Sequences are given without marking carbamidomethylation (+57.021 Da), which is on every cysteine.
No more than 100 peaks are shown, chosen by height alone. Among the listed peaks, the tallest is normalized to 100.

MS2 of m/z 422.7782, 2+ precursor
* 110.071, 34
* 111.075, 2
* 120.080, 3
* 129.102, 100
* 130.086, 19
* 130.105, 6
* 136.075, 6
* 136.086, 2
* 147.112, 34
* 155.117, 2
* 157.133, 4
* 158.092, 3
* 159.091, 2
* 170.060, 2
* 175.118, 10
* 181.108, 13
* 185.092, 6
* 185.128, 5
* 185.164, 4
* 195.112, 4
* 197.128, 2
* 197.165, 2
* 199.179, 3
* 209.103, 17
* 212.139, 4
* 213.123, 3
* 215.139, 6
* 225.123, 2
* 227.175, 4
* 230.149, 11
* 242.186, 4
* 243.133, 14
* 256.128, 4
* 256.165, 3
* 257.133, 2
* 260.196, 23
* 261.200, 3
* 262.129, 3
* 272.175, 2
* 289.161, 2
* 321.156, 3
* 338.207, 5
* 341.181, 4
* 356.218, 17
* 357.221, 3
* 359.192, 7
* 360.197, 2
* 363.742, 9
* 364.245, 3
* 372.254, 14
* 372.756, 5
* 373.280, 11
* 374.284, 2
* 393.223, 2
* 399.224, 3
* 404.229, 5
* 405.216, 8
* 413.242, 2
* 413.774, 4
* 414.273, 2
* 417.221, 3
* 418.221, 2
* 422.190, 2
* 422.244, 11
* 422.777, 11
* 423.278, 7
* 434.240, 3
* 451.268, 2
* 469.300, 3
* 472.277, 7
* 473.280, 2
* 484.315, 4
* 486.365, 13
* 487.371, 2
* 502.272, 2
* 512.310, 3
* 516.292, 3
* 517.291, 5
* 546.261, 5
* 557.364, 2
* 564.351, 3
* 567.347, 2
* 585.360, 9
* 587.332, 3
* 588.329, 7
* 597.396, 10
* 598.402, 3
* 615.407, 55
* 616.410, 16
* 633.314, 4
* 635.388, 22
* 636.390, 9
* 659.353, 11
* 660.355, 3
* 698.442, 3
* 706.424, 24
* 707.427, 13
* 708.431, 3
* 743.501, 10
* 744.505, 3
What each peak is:
y1 +K	147.11
y2 +L	260.20
y3 +L	373.28
y4 +I	486.37
y5 +E	615.41
y6 +K	743.50
y6(2+)	372.25
b2 +TK	230.15
b3 +E	359.19
b4 +I	472.28
b5 +L	585.36
b6 +L	698.44
y1-H2O	129.10
y1-NH3	130.09
y2-H2O	242.19
y5-H2O	597.40
y6-NH3(2+)	363.74
b2-H2O	212.14
b2-NH3	213.12
b3-H2O	341.18
b5-H2O	567.35
a5	557.36
parent-H2O(2+)	413.77
parent(2+)	422.78
int. EIL-H2O	338.21
int. EIL	356.22
int. EILL	469.30
int. KEIL	484.32
y1-H2O iso1	130.11
y2 iso1	261.20
int. EIL iso1	357.22
b3 iso1	360.20
y6-NH3(2+) iso1	364.25
y6(2+) iso1	372.76
y3 iso1	374.28
parent-H2O(2+) iso1	414.27
parent(2+) iso1	423.28
b4 iso1	473.28
y4 iso1	487.37
y5-H2O iso1	598.40
y5 iso1	616.41
y6 iso1	744.51
Top candidate: TKEILLK
Estimated confidence: 0.98
Matched intensity: 58%
Backbone bonds with an ion: 6 of 6
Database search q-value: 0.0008

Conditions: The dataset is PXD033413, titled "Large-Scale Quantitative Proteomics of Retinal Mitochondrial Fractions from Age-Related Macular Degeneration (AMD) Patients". Species of origin: Homo sapiens. Sample conditions: material: retinal pigment epithelium, organelle-enriched fraction; clinical group: no AMD (Minnesota Grading System stage 1). Peptides were produced with trypsin as the protease. Acquisition was done on Orbitrap Fusion Lumos.